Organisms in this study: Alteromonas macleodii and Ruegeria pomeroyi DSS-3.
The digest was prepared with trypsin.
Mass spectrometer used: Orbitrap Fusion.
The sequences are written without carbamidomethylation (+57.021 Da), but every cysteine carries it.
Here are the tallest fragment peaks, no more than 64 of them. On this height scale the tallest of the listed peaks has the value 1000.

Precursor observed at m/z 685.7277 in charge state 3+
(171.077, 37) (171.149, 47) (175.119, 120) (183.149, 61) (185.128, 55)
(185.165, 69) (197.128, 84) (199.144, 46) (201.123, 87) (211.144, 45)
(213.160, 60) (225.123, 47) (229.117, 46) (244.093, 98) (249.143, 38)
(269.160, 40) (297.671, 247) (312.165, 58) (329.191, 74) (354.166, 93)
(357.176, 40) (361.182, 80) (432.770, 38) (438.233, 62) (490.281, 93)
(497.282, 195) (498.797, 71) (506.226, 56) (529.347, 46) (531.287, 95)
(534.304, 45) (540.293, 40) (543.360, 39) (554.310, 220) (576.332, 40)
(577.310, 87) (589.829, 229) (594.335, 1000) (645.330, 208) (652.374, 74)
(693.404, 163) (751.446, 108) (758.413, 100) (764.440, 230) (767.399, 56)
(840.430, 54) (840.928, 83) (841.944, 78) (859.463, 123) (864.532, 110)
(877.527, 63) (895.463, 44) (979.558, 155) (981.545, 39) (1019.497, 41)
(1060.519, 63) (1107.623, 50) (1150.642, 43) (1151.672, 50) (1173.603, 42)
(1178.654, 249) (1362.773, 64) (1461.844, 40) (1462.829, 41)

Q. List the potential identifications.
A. VLARPDVLDQAIAVPPAPGR
Confidence: near certain, 99%

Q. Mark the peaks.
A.
* 175.119 = y1
* 329.191 = y3
* 497.282 = y5
* 249.143 = y5(2+)
* 594.335 = y6
* 297.671 = y6(2+)
* 693.404 = y7
* 764.440 = y8
* 877.527 = y9
* 213.160 = b2
* 652.374 = b6
* 751.446 = b7
* 864.532 = b8
* 432.770 = b8(2+)
* 979.558 = b9
* 490.281 = b9(2+)
* 1107.623 = b10
* 554.310 = b10(2+)
* 1178.654 = b11
* 589.829 = b11(2+)
* 1362.773 = b13
* 1461.844 = b14
* 312.165 = y3-NH3
* 577.310 = y6-NH3
* 185.165 = a2
* 185.128 = int(LA)
* 197.128 = int(VP)
* 201.123 = int(LD-CO)
* 229.117 = int(LD)
* 244.093 = int(DQ)
* 357.176 = int(LDQ)

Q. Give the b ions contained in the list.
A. b2, b6, b7, b8, b9, b10, b11, b13 and b14.